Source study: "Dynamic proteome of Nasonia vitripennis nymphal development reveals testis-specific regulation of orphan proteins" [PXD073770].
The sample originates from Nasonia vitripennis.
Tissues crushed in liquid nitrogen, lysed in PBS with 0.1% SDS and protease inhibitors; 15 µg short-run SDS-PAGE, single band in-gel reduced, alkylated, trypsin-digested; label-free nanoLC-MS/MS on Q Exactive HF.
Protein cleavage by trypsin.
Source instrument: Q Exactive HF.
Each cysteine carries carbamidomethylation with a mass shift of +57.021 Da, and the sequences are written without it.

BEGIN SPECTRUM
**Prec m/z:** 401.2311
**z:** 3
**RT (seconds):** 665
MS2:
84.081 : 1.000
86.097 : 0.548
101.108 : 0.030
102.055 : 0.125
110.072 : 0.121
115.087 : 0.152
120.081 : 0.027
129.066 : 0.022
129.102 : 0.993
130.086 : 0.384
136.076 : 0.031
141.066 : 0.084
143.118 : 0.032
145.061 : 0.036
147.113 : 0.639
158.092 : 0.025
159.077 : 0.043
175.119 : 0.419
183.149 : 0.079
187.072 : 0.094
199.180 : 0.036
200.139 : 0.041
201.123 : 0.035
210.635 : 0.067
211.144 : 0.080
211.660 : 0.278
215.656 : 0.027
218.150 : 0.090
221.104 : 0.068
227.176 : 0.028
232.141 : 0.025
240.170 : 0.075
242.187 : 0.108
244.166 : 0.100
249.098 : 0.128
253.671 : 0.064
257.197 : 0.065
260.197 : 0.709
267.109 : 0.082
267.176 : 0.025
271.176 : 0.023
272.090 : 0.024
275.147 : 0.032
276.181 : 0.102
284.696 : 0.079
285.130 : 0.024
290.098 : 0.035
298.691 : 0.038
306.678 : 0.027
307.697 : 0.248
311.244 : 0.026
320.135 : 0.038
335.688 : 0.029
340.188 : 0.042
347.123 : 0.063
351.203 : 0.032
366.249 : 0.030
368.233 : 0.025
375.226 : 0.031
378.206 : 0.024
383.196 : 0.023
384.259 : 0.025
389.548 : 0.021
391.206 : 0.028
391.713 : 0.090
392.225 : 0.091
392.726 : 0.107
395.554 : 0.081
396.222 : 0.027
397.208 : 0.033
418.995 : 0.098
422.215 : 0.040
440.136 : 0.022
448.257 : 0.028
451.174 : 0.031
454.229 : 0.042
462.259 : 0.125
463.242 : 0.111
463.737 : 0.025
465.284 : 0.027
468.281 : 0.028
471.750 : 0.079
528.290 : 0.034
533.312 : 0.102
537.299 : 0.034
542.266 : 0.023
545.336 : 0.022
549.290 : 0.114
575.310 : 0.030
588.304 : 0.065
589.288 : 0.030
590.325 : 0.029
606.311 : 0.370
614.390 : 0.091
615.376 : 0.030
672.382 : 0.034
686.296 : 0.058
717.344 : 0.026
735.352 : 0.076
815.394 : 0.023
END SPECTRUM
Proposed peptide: KKPLEGSSDLK
Confidence in the match: almost certain
Formula: C52H92N14O18; Theoretical neutral mass: 1200.6714 Da; Precursor error: +0.1 ppm; Matched intensity: 61%; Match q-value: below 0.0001; Source protein: Apolipophorins (100120378, A0A7M7G5E8); Location: 3283-3293; Protein's organism: Nasonia vitripennis; Residues the ladder does not order: P3-L4
Explained peaks: 84.081: imm(K-NH3), 86.097: imm(L/I), 101.108: a1, 102.055: imm(E), 129.102: b2++, 130.086: y1-NH3, 145.061: int. GS, 147.113: y1, 159.077: int. EG-CO, 183.149: int. PL-CO, 187.072: int. EG, 211.144: int. PL, 240.170: b2-NH3, 242.187: y2-H2O, 257.197: b2, 260.197: y2, 272.090: int. SSD-H2O, 275.147: y5++, 290.098: int. SSD, 298.691: b5++, 340.188: int. PLE, 375.226: y3, 395.554: p-NH3+++, 397.208: int. PLEG, 462.259: y4, 468.281: int. KPLE, 471.750: b9++, 528.290: b10++, 537.299: y10++, 549.290: y5, 588.304: y6-H2O, 589.288: y6-NH3, 606.311: y6, 717.344: y7-H2O, 735.352: y7